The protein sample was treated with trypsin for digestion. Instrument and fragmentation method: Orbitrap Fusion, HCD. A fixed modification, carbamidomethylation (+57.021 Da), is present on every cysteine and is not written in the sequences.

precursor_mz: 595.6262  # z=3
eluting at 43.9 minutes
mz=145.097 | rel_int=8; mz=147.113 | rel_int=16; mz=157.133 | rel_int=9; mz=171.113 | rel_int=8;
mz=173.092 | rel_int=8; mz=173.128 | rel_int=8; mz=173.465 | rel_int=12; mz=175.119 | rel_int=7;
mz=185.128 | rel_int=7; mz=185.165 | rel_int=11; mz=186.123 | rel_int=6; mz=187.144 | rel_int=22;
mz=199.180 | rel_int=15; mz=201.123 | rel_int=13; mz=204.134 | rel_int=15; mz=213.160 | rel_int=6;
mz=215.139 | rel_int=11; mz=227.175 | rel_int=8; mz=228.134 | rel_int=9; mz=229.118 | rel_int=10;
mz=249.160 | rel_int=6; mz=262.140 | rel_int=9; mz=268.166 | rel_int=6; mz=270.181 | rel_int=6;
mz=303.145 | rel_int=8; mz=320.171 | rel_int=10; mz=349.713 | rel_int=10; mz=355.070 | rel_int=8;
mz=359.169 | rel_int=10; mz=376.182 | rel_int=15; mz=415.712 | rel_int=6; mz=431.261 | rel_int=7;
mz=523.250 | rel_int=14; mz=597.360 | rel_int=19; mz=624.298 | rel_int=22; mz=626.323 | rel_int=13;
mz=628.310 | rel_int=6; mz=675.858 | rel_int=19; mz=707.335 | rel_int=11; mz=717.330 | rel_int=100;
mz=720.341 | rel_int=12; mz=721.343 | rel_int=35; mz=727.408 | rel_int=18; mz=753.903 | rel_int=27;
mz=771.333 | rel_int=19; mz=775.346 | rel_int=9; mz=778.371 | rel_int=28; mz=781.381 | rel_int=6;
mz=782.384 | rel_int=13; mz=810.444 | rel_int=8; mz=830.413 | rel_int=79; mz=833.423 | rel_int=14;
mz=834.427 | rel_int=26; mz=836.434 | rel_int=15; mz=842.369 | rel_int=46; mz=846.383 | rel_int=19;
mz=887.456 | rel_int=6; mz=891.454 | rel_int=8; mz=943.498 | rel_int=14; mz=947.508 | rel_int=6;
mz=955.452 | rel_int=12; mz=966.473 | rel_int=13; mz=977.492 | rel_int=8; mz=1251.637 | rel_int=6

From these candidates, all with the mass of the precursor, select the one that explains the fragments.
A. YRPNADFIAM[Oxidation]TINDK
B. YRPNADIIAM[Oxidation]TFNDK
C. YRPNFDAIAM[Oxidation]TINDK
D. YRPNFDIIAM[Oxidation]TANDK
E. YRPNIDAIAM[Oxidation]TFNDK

Final answer: B, YRPNADIIAM[Oxidation]TFNDK. How many b and y ions does each candidate match? 7 for A, 14 for B, 5 for C, 4 for D and 12 for E.

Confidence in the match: 99%
Marked peaks: 147.113 [y_1], 262.140 [y_2], 303.145 [b_2-17], 320.171 [b_2], 359.169 [b_6^2], 376.182 [y_3], 415.712 [b_7^2], 523.250 [y_4], 624.298 [y_5], 707.335 [y_6-64], 717.330 [b_6], 771.333 [y_6], 778.371 [y_7-64], 830.413 [b_7], 842.369 [y_7], 891.454 [y_8-64], 943.498 [b_8], 955.452 [y_8]